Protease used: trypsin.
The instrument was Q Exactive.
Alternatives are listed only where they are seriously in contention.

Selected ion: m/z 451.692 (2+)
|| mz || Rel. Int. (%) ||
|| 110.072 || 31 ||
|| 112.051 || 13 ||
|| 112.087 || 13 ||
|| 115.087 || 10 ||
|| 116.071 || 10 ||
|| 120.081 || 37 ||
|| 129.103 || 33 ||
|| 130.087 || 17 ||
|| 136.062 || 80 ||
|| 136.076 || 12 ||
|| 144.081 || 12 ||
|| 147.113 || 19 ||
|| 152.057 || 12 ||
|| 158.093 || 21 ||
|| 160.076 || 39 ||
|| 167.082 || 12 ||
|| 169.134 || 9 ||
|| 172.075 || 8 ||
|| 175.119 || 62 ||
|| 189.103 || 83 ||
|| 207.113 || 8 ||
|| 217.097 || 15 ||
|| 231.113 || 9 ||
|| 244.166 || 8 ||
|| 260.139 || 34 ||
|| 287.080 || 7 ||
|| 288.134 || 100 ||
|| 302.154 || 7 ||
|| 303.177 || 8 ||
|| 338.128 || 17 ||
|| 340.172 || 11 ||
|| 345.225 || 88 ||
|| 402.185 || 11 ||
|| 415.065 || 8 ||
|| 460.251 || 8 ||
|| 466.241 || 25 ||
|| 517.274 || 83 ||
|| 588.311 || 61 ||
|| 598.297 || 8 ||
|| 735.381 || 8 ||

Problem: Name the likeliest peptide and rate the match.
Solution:
#1 S[Phospho]FAGDGLR (high)

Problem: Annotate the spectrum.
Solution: 112.087 is R-NH3 immonium, 120.081 is F immonium, 158.093 is y1-NH3, 175.119 is y1, 217.097 is b2-H3PO4, 287.080 is a2, 288.134 is b3-H3PO4, 345.225 is y3, 460.251 is y4, 517.274 is y5, 588.311 is y6, 735.381 is y7

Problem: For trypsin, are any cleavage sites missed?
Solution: None.

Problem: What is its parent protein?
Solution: Phospholipid-transporting ATPase (NCU03818, Q1K7F7), residues 142 to 149.